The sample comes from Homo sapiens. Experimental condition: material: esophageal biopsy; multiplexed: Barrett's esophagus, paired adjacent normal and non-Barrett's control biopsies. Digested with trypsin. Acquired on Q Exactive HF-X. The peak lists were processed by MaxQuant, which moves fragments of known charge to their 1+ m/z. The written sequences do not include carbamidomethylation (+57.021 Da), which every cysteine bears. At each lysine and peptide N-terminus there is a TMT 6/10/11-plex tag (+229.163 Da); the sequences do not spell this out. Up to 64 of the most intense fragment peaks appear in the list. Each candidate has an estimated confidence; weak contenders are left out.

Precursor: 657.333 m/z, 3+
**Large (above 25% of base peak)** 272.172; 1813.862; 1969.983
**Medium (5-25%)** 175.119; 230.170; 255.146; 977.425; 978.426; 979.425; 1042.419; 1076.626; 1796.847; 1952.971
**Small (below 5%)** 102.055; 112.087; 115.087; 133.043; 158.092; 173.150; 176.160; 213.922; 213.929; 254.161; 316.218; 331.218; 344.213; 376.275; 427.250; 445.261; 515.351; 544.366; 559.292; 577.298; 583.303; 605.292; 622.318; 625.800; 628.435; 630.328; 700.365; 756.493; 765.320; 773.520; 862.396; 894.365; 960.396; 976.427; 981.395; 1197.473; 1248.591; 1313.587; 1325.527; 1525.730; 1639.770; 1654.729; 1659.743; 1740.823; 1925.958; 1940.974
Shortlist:
1) TNCCESSEQIKR (0.90)
PTMs: only the fixed ones
Observed mass: 1968.977 Da
Marked peaks: imm. E at 102.055 | imm. R-NH3 at 112.087 | imm. C(cam) at 133.043 | y1-NH3 at 158.092 | y1 at 175.119 | whole tag at 230.170 | b1 at 331.218 | b2-H2O at 427.250 | b2 at 445.261 | y2-NH3 at 515.351 | a3 at 577.298 | b3 at 605.292 | y3-NH3 at 628.435 | y4-NH3 at 756.493 | b4 at 765.320 | y4 at 773.520 | b5 at 894.365 | b6 at 981.395 | y7 at 1076.626 | b8 at 1197.473 | b9 at 1325.527 | y10 at 1525.730 | y11 at 1639.770 | precursor at 1969.983